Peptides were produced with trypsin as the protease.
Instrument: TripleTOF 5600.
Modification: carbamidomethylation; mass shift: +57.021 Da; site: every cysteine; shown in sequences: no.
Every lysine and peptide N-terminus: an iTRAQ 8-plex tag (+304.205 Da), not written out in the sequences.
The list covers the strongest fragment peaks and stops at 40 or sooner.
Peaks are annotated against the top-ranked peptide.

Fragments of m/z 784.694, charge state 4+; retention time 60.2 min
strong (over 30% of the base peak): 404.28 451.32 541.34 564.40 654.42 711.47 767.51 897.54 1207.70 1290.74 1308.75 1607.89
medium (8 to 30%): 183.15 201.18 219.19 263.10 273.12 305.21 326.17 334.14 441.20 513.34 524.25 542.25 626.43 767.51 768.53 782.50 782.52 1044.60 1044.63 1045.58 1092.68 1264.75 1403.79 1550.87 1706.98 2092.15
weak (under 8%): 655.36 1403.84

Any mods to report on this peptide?
None.

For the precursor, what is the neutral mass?
3134.747 Da; that is (m/z − 1.00728) times 4.

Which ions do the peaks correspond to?
y1 +K at 451.32 | y2 +L at 564.40 | y3 +F at 711.47 | y4 +A at 782.50 | y5 +D at 897.54 | y6 +F at 1044.60 | b1 +V at 404.28 | b2 +H at 541.34 | b3 +I at 654.42 | b4 +L at 767.51 | b7 +PID at 1092.68 | b8 +D at 1207.70 | b9 +T at 1308.75 | b11 +IE at 1550.87 | b12 +G at 1607.89 | b13 +V at 1706.98 | b17 at 2092.15 | b9-H2O at 1290.74 | a2 at 513.34 | a3 at 626.43 | internal FD at 263.10 | internal TGN at 273.12 | internal PID at 326.17 | internal FDA at 334.14 | internal PIDD at 441.20 | internal PIDDT at 542.25 | intact tag at 305.21

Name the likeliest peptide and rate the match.
VHILPIDDTIEGVTGNLFDAFLK - 99%